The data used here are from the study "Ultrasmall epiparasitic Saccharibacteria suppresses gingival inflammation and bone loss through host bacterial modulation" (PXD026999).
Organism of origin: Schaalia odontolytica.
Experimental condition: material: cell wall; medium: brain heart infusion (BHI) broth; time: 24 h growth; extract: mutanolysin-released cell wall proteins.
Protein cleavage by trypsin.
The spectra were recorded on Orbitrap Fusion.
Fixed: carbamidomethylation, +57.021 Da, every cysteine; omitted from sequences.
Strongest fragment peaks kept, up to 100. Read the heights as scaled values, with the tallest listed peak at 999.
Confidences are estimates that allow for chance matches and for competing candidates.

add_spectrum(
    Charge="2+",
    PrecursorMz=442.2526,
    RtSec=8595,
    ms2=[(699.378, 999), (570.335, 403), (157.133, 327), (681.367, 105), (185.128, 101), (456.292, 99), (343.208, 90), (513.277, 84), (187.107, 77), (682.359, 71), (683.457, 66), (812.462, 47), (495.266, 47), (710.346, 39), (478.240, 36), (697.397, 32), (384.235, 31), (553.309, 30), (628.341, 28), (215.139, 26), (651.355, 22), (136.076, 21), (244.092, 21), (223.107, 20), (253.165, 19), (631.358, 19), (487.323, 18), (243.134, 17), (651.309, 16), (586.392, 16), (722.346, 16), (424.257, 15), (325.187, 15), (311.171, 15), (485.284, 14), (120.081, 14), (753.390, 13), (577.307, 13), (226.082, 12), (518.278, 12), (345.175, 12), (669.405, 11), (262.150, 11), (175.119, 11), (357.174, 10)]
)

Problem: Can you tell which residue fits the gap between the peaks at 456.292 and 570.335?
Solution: Between the peaks lies a gap of 114.043, matching asparagine (N), for which the residue mass is 114.043.

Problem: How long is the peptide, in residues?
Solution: 8 residues.

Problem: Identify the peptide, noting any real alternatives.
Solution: ALENIRPA
Certainty: 99%

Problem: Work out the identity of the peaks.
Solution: a2 = 157.133 | b2 = 185.128 | y2 = 187.107 | internal-LE-CO = 215.139 | internal-EN-H2O = 226.082 | internal-LE = 243.134 | internal-EN = 244.092 | y3 = 343.208 | internal-LEN = 357.174 | internal-NIR = 384.235 | y4 = 456.292 | internal-ENIR = 513.277 | y5-NH3 = 553.309 | y5 = 570.335 | a6 = 669.405 | y6-H2O = 681.367 | b6 = 697.397 | y6 = 699.378 | y7 = 812.462

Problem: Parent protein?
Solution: Small ribosomal subunit protein uS7 (rpsG, A0A0V8RYG0), residues 65 to 72.

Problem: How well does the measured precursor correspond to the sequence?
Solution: With a calculated m/z of 442.2534, the error comes to -1.9 ppm.

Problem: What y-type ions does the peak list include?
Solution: y2, y3, y4, y5, y6 and y7.